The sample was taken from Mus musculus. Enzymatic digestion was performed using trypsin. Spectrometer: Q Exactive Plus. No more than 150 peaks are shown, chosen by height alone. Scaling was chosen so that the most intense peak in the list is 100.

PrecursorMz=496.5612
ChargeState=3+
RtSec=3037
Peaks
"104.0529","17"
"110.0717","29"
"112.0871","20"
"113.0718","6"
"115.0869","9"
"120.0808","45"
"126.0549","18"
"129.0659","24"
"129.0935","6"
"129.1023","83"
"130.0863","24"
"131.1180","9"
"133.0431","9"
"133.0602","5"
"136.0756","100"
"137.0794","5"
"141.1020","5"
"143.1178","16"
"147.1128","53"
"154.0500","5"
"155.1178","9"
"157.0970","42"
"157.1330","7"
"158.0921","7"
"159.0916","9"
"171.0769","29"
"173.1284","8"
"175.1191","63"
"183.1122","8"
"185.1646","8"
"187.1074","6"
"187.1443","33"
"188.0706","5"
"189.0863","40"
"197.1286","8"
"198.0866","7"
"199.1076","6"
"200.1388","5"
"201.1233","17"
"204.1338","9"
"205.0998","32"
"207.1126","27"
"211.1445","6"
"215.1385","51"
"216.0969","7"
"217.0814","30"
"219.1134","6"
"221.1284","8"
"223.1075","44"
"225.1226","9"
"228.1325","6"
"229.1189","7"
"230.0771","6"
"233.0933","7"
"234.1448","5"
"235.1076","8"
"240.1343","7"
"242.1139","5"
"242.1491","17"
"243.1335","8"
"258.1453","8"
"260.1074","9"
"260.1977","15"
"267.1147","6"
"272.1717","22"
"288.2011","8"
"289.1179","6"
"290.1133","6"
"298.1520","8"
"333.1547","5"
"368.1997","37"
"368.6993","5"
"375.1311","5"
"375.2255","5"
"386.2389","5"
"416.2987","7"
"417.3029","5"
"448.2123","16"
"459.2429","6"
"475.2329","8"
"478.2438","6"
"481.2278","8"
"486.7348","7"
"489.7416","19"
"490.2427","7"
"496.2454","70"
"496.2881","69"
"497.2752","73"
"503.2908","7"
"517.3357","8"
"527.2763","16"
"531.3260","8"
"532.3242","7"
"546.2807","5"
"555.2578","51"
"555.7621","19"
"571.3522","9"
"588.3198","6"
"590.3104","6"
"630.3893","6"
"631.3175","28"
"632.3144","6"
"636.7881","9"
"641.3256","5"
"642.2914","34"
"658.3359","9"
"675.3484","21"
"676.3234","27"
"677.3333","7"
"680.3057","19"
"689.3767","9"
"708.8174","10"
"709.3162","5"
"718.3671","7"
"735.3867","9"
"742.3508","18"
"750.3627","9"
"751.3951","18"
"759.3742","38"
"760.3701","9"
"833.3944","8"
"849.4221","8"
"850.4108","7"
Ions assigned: y1 +R = 175.12 | y2 +P = 272.17 | y6 = 735.39 | y6^2+ = 368.20 | y7 +D = 850.41 | y8^2+ +Q = 489.74 | y9^2+ +M = 555.26 | y10^2+ +Y = 636.79 | y11^2+ +S = 680.31 | y12^2+ +G = 708.82 | b2 +AG = 129.07 | b3 +S = 216.10 | y1-17 = 158.09 | y6-17 = 718.37 | y7-17 = 833.39 | y8-17^2+ = 481.23 | b3-18 = 198.09 | internal MQD = 375.13 | imm(M) = 104.05 | imm(R-17) = 112.09 | imm(Y) = 136.08 | imm(Y) M+1 = 137.08 | y6^2+ M+1 = 368.70 | y8^2+ M+1 = 490.24 | y9^2+ M+1 = 555.76 | y12^2+ M+1 = 709.32
Suggested sequence: AGSYMQDYGSRPR
Est. probability: 0.99
Elemental formula: C62H94N20O21S
Error: -0.4 ppm
Explained intensity: 25%
Cleavages seen: 9 of 12
Measured neutral mass: 1486.662 Da
Residues whose order the peaks leave open: Y8-R11